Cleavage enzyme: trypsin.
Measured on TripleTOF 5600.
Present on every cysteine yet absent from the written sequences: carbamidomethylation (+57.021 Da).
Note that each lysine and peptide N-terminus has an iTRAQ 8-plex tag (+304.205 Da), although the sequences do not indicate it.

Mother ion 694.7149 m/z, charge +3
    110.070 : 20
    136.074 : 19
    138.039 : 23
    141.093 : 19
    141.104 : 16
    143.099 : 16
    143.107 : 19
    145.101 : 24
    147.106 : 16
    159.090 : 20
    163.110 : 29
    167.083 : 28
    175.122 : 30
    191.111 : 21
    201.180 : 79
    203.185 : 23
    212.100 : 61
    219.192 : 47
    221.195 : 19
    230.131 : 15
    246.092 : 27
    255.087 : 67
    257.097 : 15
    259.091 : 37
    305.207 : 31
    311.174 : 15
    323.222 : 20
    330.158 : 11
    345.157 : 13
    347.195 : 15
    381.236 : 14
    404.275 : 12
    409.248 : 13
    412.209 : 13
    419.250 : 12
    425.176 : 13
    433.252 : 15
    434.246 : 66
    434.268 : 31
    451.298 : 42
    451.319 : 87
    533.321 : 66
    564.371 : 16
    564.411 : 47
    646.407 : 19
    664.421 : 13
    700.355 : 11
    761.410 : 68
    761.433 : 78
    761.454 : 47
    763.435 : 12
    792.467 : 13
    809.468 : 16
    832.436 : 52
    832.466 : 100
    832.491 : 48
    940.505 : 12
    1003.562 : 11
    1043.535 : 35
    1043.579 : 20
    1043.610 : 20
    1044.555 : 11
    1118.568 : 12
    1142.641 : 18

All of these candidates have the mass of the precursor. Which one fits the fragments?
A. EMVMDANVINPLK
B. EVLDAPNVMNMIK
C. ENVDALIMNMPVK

B, i.e. EVLDAPNVMNMIK. The number of matched b and y ions is 2 for A, 8 for B and 1 for C.

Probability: 0.99
Assigned peaks: 311.174 internal PNV; 345.157 internal NVM; 451.319 y1+; 533.321 b2+; 564.411 y2+; 646.407 b3+; 761.433 b4+; 792.467 y4-NH3+; 832.466 b5+; 1043.579 b7+; 1142.641 b8+